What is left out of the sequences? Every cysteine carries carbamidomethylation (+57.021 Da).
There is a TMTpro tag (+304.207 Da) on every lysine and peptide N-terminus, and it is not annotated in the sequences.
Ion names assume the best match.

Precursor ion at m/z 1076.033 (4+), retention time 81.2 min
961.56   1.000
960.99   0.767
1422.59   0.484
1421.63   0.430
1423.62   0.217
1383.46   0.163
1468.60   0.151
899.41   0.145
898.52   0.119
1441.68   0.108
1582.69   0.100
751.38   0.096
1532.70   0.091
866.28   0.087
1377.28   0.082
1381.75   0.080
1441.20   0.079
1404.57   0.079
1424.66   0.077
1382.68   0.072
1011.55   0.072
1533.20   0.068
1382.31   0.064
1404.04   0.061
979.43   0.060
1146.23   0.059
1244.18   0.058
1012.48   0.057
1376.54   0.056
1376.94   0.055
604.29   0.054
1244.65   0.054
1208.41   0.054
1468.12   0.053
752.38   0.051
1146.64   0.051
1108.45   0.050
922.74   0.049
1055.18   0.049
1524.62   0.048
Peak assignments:
- 866.28: y8
- 979.43: y9 +I
- 1421.63: y13
- 1532.70: y26^2
- 604.29: b4
- 751.38: b5 +F
- 898.52: b6 +F
- 1011.55: b7 +L
- 1582.69: b13
- 1383.46: b21^2
- 1441.20: b22^2 +D
- 960.99: b22^3
- 1404.57: y13-NH3
- 752.38: b5+i
- 1012.48: b7+i
Plausible peptides:
1) GGQGFFLQVEGASIDKQDHAADPCGQIGETAAFDR (prob. 90%)
Elemental formula: C174[13C]14H288N48[15N]4O61S
Theoretical neutral mass: 4300.1104 Da
Cleavages seen: 10 of 34
Protein: Alkaline phosphatase (KY5_4199c, A0A291QCJ4)
Species: Streptomyces formicae
Measured neutral mass: 4300.103 Da
Order not shown by the fragments: G1-G4, Q8-V9, E10-S13, I14-A21, P23-Q26, G28-R35

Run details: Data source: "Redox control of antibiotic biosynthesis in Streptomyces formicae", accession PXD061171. Sampled organism(s): Streptomyces formicae. Recorded for this sample: material: whole-cell biomass; medium: SFM agar; time: 5 days growth. Protein digestion was performed with trypsin. Fragment spectra were generated by CID and measured on Orbitrap Eclipse. Low-resolution MS/MS; allow 0.5 m/z on fragment masses.